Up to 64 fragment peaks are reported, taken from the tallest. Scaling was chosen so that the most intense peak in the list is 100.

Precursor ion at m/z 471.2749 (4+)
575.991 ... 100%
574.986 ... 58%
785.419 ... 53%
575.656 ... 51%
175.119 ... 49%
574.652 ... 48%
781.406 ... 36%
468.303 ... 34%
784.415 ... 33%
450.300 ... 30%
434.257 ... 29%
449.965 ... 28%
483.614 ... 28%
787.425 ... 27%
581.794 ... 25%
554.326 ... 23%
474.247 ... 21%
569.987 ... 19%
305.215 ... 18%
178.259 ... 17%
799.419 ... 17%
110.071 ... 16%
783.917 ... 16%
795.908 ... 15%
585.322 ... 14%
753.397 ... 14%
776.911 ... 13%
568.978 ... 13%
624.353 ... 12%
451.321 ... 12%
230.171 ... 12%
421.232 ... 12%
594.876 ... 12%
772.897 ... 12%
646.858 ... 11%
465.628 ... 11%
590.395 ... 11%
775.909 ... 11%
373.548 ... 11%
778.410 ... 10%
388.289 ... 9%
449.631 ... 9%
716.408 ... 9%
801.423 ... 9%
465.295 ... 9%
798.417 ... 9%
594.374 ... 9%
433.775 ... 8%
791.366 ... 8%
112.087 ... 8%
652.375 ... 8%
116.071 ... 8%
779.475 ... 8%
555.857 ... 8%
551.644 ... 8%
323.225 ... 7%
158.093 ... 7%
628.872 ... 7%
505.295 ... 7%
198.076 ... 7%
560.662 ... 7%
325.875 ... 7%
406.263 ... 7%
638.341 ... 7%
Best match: (+304.21)-EAGGRGDASGLK(+304.21)R
Assignment confidence: very strong
Close rivals: none
PTMs: a TMTpro tag on the N-terminus and a TMTpro tag on K12
Formula: C66[13C]14H138N22[15N]4O25
Error: +1.5 ppm
Share of listed intensity explained: 25%
Precursor neutral mass: 1881.070 Da
Peak identities:
575.991 ... 100% [n/a]
574.986 ... 58% [n/a]
785.419 ... 53% [n/a]
575.656 ... 51% [n/a]
175.119 ... 49% [y1]
574.652 ... 48% [n/a]
781.406 ... 36% [n/a]
468.303 ... 34% [y6^2]
784.415 ... 33% [n/a]
450.300 ... 30% [n/a]
434.257 ... 29% [b1]
449.965 ... 28% [n/a]
483.614 ... 28% [y12^3]
787.425 ... 27% [n/a]
581.794 ... 25% [b10^2]
554.326 ... 23% [y8^2]
474.247 ... 21% [b7^2]
569.987 ... 19% [n/a]
305.215 ... 18% [cleaved tag]
178.259 ... 17% [n/a]
799.419 ... 17% [n/a]
110.071 ... 16% [n/a]
783.917 ... 16% [n/a]
795.908 ... 15% [n/a]
585.322 ... 14% [n/a]
753.397 ... 14% [n/a]
776.911 ... 13% [n/a]
568.978 ... 13% [n/a]
624.353 ... 12% [n/a]
451.321 ... 12% [n/a]
230.171 ... 12% [n/a]
421.232 ... 12% [n/a]
594.876 ... 12% [n/a]
772.897 ... 12% [n/a]
646.858 ... 11% [n/a]
465.628 ... 11% [n/a]
590.395 ... 11% [y2-17]
775.909 ... 11% [n/a]
373.548 ... 11% [n/a]
778.410 ... 10% [n/a]
388.289 ... 9% [n/a]
449.631 ... 9% [n/a]
716.408 ... 9% [y12-17^2]
801.423 ... 9% [n/a]
465.295 ... 9% [n/a]
798.417 ... 9% [n/a]
594.374 ... 9% [n/a]
433.775 ... 8% [n/a]
791.366 ... 8% [n/a]
112.087 ... 8% [imm R-17]
652.375 ... 8% [y10-17^2]
116.071 ... 8% [n/a]
779.475 ... 8% [n/a]
555.857 ... 8% [n/a]
551.644 ... 8% [n/a]
323.225 ... 7% [n/a]
158.093 ... 7% [y1-17]
628.872 ... 7% [n/a]
505.295 ... 7% [b2]
198.076 ... 7% [n/a]
560.662 ... 7% [n/a]
325.875 ... 7% [n/a]
406.263 ... 7% [a1]
638.341 ... 7% [b11^2]

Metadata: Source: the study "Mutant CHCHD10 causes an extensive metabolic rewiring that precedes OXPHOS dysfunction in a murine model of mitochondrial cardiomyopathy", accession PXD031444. Species of origin: Mus musculus. The sample: material: heart. The proteins were cleaved with trypsin. Fragmentation was carried out by HCD, with Orbitrap Fusion Lumos as the instrument.